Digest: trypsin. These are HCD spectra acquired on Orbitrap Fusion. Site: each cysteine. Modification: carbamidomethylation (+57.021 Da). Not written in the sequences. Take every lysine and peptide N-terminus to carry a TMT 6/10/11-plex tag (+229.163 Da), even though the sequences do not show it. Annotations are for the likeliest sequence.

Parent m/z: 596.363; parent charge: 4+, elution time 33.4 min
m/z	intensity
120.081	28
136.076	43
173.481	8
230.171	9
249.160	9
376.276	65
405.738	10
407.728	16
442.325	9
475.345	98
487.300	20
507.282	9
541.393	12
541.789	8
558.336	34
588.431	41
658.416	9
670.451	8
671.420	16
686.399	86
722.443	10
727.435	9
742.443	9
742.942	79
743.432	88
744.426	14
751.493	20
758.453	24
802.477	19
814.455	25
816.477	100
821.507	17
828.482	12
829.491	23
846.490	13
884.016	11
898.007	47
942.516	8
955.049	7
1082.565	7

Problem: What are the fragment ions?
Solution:
ion	m/z
b_11++	816.477
y_2	475.345
b_9++	686.399
b_10++	742.942
y_1	376.276
b_12++	898.007
immonium Y	136.076
y_3	588.431
immonium F	120.081
y_4	751.493
b_3	541.393
b_2	442.325
intact tag	230.171

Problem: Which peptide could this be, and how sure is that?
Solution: VIVEGDKGDLFYIVK, near certain, 99%

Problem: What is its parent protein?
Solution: cGMP-dependent protein kinase (CL-PK2, Q9FXQ0), residues 209 to 223 (not unique: other genes encoding it, 2).